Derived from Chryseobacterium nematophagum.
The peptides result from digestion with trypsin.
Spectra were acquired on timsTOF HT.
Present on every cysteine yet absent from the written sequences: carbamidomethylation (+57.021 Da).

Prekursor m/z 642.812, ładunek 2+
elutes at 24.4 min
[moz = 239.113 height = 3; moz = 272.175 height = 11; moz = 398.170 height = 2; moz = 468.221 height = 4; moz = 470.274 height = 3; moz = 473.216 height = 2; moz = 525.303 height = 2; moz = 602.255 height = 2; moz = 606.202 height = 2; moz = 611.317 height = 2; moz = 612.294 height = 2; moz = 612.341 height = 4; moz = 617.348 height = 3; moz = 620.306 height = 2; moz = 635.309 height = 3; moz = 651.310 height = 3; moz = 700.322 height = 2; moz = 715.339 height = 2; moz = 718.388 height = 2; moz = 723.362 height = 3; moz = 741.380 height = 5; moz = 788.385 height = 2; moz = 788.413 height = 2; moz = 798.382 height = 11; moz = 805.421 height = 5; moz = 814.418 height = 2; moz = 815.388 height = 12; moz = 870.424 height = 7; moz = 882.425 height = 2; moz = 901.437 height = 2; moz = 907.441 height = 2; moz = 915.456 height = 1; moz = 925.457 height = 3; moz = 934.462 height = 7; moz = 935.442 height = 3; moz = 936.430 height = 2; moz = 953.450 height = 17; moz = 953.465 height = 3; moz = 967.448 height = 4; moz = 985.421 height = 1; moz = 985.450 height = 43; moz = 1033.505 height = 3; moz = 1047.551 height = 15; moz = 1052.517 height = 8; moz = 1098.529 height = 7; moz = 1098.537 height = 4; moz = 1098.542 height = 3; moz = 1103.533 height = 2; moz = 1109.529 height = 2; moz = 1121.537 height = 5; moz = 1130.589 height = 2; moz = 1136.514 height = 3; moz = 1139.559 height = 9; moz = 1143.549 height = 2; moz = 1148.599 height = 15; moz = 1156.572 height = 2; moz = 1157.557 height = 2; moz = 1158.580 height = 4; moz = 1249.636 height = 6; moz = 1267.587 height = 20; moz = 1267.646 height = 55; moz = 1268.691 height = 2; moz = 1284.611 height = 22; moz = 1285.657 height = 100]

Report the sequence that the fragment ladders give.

The precursor m/z of 642.812 at charge 2+ translates to a neutral mass of 1283.609 Da.

y series, C-terminal end first, starting from the mass of water plus a proton (19.018):
y? 525.303: +506.285 = an open gap
y? 612.341: +87.038 = S
y? 741.380: +129.039 = E
y? 870.424: +129.044 = E
y? 985.450: +115.026 = D
y? 1098.529: +113.079 = L/I
Subtract the last y ion from the whole peptide (MH+): 186.09 = W

So far the sequence reads WLDEES{506.285}, with masses in place of the unread parts. Read L as L or I.

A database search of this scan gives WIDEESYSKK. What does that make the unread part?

YSKK accounts for the 506.285 gap (calc. 506.285).
The peptide's calculated mass is 1283.603 Da.

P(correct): 0.99
Annotated peaks: 525.303: y(4), 612.341: y(5), 741.380: y(6), 870.424: y(7), 985.450: y(8), 1098.529: y(9), 723.362: y(6)-H2O, 967.448: y(8)-H2O, 272.175: a(2), 1284.611: parent